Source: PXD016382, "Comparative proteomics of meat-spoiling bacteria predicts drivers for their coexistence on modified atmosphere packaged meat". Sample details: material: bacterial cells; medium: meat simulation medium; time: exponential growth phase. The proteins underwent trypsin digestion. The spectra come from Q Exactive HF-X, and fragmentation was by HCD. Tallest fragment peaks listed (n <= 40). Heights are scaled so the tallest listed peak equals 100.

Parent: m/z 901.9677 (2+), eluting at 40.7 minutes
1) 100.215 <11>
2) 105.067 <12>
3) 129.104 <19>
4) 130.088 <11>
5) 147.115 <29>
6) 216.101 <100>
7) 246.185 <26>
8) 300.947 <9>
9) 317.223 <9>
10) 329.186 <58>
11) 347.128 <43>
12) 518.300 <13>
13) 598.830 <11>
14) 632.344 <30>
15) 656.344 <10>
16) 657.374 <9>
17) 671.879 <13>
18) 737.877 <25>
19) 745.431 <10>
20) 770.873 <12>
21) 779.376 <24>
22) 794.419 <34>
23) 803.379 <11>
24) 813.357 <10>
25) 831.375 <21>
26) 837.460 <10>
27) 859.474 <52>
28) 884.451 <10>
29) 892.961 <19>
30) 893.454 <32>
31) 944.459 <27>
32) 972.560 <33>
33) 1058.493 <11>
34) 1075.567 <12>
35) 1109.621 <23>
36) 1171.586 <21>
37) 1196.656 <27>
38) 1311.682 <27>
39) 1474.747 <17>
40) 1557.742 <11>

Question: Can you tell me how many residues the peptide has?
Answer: 16 residues in total.

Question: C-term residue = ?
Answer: K, lysine.

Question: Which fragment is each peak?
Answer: 147.115 = y_1; 246.185 = y_2; 317.223 = y_3; 518.300 = y_5; 632.344 = y_6; 745.431 = y_7; 859.474 = y_8; 972.560 = y_9; 1109.621 = y_10; 1196.656 = y_11; 598.830 = y_11(2+); 1311.682 = y_12; 656.344 = y_12(2+); 1474.747 = y_13; 737.877 = y_13(2+); 794.419 = y_14(2+); 216.101 = b_2; 329.186 = b_3; 831.375 = b_7; 944.459 = b_8; 1171.586 = b_10; 1557.742 = b_14; 779.376 = b_14(2+); 129.104 = y_1-H2O; 130.088 = y_1-NH3; 813.357 = b_7-H2O; 803.379 = a_7; 892.961 = p-H2O(2+); 893.454 = p-NH3(2+)

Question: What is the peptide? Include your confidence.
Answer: SQLYDSHININSNAVK (prob. 99%)

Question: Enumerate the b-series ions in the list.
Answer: b2, b3, b7, b8, b10 and b14.